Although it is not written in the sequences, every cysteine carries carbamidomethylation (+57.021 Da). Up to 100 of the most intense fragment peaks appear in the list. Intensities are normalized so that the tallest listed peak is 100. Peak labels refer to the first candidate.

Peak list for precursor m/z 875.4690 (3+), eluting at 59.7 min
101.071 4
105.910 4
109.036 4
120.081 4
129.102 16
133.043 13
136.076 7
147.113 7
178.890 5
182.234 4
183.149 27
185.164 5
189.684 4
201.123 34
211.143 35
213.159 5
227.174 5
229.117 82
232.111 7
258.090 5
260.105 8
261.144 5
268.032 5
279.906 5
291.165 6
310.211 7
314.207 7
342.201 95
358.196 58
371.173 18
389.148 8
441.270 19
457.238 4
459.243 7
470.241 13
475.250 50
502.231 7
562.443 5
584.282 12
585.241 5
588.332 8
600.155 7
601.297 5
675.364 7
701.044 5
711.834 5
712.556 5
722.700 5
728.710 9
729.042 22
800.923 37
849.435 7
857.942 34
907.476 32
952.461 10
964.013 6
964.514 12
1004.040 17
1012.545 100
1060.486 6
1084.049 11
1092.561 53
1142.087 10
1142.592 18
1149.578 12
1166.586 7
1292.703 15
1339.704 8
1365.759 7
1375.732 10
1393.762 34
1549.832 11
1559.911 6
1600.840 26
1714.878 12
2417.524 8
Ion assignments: 1012.545 (y19^2); 342.201 (b3); 229.117 (b2); 1092.561 (y20^2); 475.250 (y5); 800.923 (y15^2); 211.143 (internal PI); 201.123 (a2); 857.942 (y16^2); 907.476 (y17^2); 183.149 (internal PI-CO); 1600.840 (y15); 441.270 (b4); 1142.592 (y21^2 iso1); 371.173 (internal CPI); 1004.040 (y19-NH3^2); 129.102 (y1-H2O); 133.043 (imm. C(cam)); 470.241 (internal LVCP); 964.514 (y18^2 iso1); 1714.878 (y16); 1084.049 (y20-NH3^2); 1142.087 (y21^2); 260.105 (internal VC); 588.332 (y6); 310.211 (internal PIV); 849.435 (y16-NH3^2); 136.076 (imm. Y); 147.113 (y1); 314.207 (a3); 232.111 (internal VC-CO); 964.013 (y18^2); 291.165 (y3); 601.297 (b5); 227.174 (internal LL); 258.090 (internal CP); 213.159 (internal LV); 185.164 (internal LV-CO); 457.238 (y5-H2O); 101.071 (imm. Q)
Candidates, best first:
- DLLVCPIVNPGQTNRPVYLPSGSK (99%)
Modifications: only the fixed ones; Precursor error: +2.3 ppm; Bond coverage: 12 of 23; Source protein: Uncharacterized protein LOC116290231 (LOC116290231, A0A6P8HK77); Residues: 731-754; Order not fixed by the main ion series: D1-L2, P10-Y18, P20-S21, G22-S23

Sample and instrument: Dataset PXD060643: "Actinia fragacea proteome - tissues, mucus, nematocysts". Species: Actinia fragacea. Conditions of this sample: extract: SDT buffer protein extract, trypsin digest. Proteolytic enzyme: trypsin. Data were collected on Q Exactive HF.